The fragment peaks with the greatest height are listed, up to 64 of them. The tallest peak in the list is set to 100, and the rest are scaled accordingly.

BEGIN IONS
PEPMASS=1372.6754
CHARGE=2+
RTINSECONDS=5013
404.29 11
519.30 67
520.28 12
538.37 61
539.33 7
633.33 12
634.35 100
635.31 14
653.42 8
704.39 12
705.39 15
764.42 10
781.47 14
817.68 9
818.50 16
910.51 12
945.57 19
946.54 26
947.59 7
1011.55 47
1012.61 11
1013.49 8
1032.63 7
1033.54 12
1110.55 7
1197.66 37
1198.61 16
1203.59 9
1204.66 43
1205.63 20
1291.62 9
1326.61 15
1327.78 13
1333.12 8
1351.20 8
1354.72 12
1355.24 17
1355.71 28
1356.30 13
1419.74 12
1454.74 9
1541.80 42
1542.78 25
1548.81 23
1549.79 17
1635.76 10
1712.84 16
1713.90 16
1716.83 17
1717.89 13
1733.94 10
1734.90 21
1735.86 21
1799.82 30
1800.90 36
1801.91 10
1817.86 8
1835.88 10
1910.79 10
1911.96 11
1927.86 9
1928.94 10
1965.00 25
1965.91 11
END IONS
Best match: [iTRAQ8plex]-VDNALQSGNSQESVTEQDSK[iTRAQ8plex] (99%)
PTMs: an iTRAQ 8-plex tag on the N-terminus and an iTRAQ 8-plex tag on K20
Monoisotopic mass: 2743.3722 Da
Precursor error: -13.1 ppm
Backbone bonds with an ion: 17 of 19
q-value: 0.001
Precursor neutral mass: 2743.336 Da
Peak identities: 538.37: y2 | 653.42: y3 | 781.47: y4 | 910.51: y5 | 1011.55: y6 | 1110.55: y7 | 1197.66: y8 | 1326.61: y9 | 1454.74: y10 | 1541.80: y11 | 1712.84: y13 | 1799.82: y14 | 1927.86: y15 | 404.29: b1 | 519.30: b2 | 633.33: b3 | 704.39: b4 | 945.57: b6 | 1032.63: b7 | 1203.59: b9 | 1733.94: b14 | 764.42: y4-NH3 | 1716.83: b14-NH3 | 1817.86: b15-NH3 | 520.28: b2 13C | 539.33: y2 13C | 1012.61: y6 13C | 1198.61: y8 13C | 1327.78: y9 13C | 1542.78: y11 13C | 1713.90: y13 13C | 1717.89: b14-NH3 13C | 1800.90: y14 13C | 1928.94: y15 13C

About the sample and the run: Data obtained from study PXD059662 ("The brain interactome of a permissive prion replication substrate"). The analysed material came from Mus musculus. The sample: material: brain; treatment: in vivo formaldehyde crosslinking (transcardiac perfusion); extract: anti-PrP immunoprecipitation eluate (HuM-D18 Fab), tryptic peptides. Proteins were cut into peptides with trypsin. MS2 spectra: CID, acquired on Orbitrap Fusion. Fragment tolerance: 0.5 m/z.